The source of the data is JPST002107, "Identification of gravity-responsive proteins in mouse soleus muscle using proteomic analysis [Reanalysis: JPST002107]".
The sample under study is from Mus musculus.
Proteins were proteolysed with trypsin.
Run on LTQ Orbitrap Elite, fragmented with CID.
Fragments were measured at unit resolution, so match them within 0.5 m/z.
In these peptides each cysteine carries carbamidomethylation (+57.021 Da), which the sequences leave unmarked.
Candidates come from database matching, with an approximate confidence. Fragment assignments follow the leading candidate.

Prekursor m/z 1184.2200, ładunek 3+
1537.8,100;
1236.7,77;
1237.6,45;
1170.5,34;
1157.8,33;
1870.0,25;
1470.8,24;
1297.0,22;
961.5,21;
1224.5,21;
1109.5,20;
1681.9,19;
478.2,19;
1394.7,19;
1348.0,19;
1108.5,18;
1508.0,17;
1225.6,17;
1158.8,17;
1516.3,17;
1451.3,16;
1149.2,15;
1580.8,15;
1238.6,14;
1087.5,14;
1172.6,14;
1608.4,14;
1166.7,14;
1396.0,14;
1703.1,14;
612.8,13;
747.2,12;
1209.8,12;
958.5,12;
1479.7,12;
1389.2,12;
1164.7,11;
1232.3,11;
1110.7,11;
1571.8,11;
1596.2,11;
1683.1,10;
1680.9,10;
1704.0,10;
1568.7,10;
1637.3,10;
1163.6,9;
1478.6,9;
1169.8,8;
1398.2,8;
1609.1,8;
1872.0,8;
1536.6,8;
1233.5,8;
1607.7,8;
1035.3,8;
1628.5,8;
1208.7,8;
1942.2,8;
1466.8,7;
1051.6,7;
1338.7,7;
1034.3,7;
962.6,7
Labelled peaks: no ion series assigned
Best hit: unknown
Measured neutral mass: 3549.638 Da